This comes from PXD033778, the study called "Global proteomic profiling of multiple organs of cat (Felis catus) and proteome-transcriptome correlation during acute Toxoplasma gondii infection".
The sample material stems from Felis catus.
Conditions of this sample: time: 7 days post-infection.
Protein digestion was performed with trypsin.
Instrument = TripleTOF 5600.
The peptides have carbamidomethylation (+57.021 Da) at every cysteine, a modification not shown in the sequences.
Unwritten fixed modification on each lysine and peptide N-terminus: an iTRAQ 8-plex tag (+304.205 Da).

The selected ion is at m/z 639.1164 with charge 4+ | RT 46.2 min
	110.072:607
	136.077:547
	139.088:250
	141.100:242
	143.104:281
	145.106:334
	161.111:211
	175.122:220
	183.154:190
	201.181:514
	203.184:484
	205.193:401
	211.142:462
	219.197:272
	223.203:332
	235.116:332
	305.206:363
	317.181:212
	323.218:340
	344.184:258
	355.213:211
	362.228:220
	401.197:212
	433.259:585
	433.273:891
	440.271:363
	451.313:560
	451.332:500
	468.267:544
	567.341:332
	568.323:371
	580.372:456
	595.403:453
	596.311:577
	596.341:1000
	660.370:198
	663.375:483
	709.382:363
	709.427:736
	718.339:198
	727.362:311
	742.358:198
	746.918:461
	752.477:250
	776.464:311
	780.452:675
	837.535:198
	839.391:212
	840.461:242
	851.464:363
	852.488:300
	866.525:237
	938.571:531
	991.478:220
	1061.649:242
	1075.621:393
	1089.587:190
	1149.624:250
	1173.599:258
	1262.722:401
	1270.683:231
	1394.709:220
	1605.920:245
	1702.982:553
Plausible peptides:
1. QYLAAPLVMLQMRPEGK, 99%
Modifications: only the fixed ones | Molecular formula: C101[13C]14H193N29[15N]2O29S2 | Error: -2.6 ppm | Explained intensity: 29% | Bond coverage: 10 of 16 | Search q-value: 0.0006 | Organism: Felis catus
What each peak is: 596.341 [b2], 433.273 [b1], 709.427 [b3], 780.452 [b4], 451.313 [y1], 1702.982 [y12], 136.077 [imm(Y)], 746.918 [y10^2], 1262.722 [y8], 568.323 [y12^3], 1149.624 [y7], 1605.920 [y11], 1061.649 [b7]